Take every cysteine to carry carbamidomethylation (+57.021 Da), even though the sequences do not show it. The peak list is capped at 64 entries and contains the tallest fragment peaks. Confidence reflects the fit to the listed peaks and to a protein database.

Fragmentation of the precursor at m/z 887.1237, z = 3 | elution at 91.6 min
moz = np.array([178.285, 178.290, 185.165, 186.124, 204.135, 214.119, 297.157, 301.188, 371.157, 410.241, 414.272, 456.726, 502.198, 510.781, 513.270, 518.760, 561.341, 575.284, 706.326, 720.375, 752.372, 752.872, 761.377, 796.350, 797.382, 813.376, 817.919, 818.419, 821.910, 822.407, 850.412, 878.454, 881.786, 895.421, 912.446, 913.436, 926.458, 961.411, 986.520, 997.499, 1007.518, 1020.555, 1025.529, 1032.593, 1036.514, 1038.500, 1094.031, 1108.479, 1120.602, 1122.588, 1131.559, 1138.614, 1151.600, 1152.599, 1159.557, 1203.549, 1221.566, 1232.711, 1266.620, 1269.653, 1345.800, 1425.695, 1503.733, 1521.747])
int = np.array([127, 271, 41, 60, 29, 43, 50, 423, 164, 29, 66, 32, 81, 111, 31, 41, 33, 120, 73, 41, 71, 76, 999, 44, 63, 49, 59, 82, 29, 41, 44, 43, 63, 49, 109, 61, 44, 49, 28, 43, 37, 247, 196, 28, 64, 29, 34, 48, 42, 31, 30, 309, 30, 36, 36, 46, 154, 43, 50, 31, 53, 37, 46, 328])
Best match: IVDAQGNDVLIPGTDMPAQYFLPGK - probable, 90%
PTMs: none | Elemental formula: C120H187N29O37S | Calculated monoisotopic mass: 2658.3363 Da | Mass error: +4.9 ppm | Matched intensity: 67% | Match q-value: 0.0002 | Protein match: DNA-directed RNA polymerase subunit beta' (rpoC, P0A8T8) | Residues: 1080-1104 | Organism: Escherichia coli | Precursor neutral mass: 2658.349 Da
Peaks accounted for: 185.165 (a_2); 186.124 (y_2-18); 204.135 (y_2); 297.157 (internal PAQ); 301.188 (y_3); 371.157 (internal PGTD); 414.272 (y_4); 502.198 (internal PGTDM); 510.781 (y_9^2+); 561.341 (y_5); 720.375 (internal PAQYFL); 752.372 (y_14-18^2+); 752.872 (y_14-18^2+ M+1); 761.377 (y_14^2+); 796.350 (b_8-17); 813.376 (b_8); 817.919 (y_15^2+); 818.419 (y_15^2+ M+1); 895.421 (b_9-17); 912.446 (b_9); 1007.518 (b_10-18); 1020.555 (y_9); 1025.529 (b_10); 1120.602 (b_11-18); 1138.614 (b_11); 1151.600 (y_10); 1152.599 (y_10 M+1); 1266.620 (y_11); 1503.733 (y_14-18); 1521.747 (y_14)

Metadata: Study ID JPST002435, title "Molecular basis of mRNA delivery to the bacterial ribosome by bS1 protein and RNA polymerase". Sample source (organism): Escherichia coli. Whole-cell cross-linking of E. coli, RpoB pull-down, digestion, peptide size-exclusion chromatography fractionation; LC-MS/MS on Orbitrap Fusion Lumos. Experimental condition: fraction: peptide SEC fraction 8. The digestion used trypsin. Instrument: Orbitrap Fusion Lumos (fragmentation by HCD).